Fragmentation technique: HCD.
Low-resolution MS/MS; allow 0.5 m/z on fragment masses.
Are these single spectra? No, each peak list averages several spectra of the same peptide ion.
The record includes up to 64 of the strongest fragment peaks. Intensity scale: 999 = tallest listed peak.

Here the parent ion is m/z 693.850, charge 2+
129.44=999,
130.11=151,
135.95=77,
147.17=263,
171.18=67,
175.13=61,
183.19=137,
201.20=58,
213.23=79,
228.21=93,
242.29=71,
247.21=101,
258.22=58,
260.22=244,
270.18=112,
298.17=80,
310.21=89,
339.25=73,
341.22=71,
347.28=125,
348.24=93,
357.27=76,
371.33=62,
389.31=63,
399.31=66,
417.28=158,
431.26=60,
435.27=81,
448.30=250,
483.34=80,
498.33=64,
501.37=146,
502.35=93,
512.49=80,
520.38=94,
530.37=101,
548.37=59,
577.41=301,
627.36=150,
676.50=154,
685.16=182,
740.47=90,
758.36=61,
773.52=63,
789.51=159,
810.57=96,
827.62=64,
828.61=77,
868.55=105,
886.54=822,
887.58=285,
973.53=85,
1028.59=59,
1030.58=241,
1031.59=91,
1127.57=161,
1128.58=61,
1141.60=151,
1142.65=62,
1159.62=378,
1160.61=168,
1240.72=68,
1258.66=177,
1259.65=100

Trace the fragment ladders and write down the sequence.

Precursor record: m/z 693.850 | charge 2+ | neutral mass 1385.685 Da.

Start at 19.018 (water plus a proton) and follow the y series from the C-terminus:
y1 147.17: +128.15 = K/Q
y2 260.22: +113.05 = L/I
y3 389.31: +129.09 = E
y4 520.38: +131.07 = M
y5 577.41: +57.03 = G
y7 789.51: +212.10 = possibly D + P, or L/I + V (order not shown)
y8 886.54: +97.03 = P
y9 973.53: +86.99 = S
y10 1030.58: +57.05 = G
y11 1159.62: +129.04 = E
y12 1258.66: +99.04 = V
Interval from the last y ion to the full peptide (MH+): 128.03 = K/Q

b-ion series, N-terminus onward, starting at 1.007 (a proton):
b2 228.21: +227.20 = possibly A + R, or K/Q + V, or L/I + N (order not shown)
b3 357.27: +129.06 = E
b5 501.37: +144.10 = possibly G + S (order not shown)
b ion 810.57: +309.20 = residues not identified by this step
b ion 1127.57: +317.00 = possibly M + W (order not shown)
Between the last b ion and the whole peptide (MH+ - H2O): 241.11 = possibly K/Q + L/I (order not shown)

Result: (K/Q)VEGSP(212.10 Da)GMEL(K/Q), incomplete where a mass is shown. Leu and Ile weigh the same, so both are written L.

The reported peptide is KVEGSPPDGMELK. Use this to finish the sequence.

- PD: calculated 212.080, observed 212.10
The peptide's calculated mass is 1385.686 Da.

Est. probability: 99%
Peak labels:
147.17 → y1
260.22 → y2
389.31 → y3
520.38 → y4
577.41 → y5
789.51 → y7
886.54 → y8
973.53 → y9
1030.58 → y10
1159.62 → y11
1258.66 → y12
228.21 → b2
357.27 → b3
501.37 → b5
810.57 → b8
1127.57 → b11
130.11 → y1-17
242.29 → y2-18
371.33 → y3-18
868.55 → y8-18
1141.60 → y11-18
339.25 → b3-18
483.34 → b5-18
685.16 → p-18^2
887.58 → y8 13C
1031.59 → y10 13C
1128.58 → b11 13C
1160.61 → y11 13C
1259.65 → y12 13C